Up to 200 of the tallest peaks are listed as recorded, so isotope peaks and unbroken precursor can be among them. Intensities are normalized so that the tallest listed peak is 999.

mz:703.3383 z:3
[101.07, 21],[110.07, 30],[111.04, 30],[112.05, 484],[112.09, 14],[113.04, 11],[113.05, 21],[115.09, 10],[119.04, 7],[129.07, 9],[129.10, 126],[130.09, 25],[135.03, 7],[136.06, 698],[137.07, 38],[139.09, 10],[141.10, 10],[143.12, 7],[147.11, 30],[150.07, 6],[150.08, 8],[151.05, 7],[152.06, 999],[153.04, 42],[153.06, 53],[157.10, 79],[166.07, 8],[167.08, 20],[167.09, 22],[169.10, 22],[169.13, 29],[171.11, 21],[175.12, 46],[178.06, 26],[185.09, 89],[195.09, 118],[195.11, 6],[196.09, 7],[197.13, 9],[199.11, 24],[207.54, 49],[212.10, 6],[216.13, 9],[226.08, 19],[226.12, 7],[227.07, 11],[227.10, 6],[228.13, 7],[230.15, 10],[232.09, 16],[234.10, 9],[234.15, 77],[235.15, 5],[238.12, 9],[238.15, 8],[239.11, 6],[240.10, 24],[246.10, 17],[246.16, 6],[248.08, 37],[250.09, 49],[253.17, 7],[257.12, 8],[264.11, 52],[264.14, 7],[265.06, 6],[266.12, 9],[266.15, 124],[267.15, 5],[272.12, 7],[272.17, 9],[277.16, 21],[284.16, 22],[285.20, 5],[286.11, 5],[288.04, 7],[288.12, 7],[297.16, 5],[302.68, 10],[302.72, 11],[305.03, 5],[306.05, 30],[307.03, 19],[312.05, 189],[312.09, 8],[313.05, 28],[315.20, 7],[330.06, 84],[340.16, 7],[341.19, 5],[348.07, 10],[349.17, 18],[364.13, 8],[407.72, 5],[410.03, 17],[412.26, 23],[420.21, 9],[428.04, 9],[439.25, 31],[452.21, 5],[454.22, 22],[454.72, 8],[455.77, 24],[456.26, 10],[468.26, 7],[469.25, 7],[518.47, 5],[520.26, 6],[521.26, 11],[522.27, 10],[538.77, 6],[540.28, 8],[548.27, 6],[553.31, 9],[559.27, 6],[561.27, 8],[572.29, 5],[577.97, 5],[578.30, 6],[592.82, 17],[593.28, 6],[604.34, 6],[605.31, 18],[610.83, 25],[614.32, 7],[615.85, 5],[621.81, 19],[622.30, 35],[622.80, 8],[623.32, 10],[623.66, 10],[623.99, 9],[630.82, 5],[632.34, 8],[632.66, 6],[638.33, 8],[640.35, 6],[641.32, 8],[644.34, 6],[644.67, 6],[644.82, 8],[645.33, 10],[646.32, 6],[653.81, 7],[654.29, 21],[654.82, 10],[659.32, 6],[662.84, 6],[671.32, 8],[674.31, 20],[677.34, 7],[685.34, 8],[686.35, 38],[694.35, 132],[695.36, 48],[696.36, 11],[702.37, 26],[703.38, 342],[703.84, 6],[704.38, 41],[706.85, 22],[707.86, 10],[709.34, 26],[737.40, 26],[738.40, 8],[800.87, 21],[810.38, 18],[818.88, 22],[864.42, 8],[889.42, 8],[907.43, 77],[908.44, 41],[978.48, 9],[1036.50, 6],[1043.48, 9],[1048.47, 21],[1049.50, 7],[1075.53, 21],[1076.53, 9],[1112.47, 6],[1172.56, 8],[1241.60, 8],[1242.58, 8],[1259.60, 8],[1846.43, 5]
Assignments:
y1 147.11
y2 234.15
y3 349.17
y4 420.21
y5 521.26
y6 622.30
y7 709.34
y8 810.38
y9 907.43
y9 2+ 454.22
y10 978.48
y11 1075.53
b2 185.09
b3 284.16
b5 540.28
b6 641.32
y1-H2O 129.10
y1-NH3 130.09
y2-H2O 216.13
y9-H2O 889.42
y13-H3PO4 1241.60
y14-H3PO4 2+ 685.34
b2-H2O 167.08
b3-H2O 266.15
b5-H2O 522.27
b6-H2O 623.32
b9-H3PO4 2+ 468.26
a2 157.10
immonium Q 101.07
y2 13C 235.15
b3-H2O 13C 267.15
y9 2+ 13C 454.72
y9 13C 908.44
What it could be:
- SPVQQTKPS(+79.97)PAPTSTTADSK (confidence 0.50)
- S(+79.97)PVQQTKPSPAPTSTTADSK (confidence 0.40)
- SPVQQT(+79.97)KPSPAPTSTTADSK (confidence 0.05)
The fragments leave the site open.
Protein match: LsmAD domain-containing protein (NCU05400, Q1K8R9)
Organism: Neurospora crassa
Precursor neutral mass: 2106.993 Da

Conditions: Sample source (organism): Neurospora crassa. Protease for the digest: trypsin. MS/MS acquired on Q Exactive.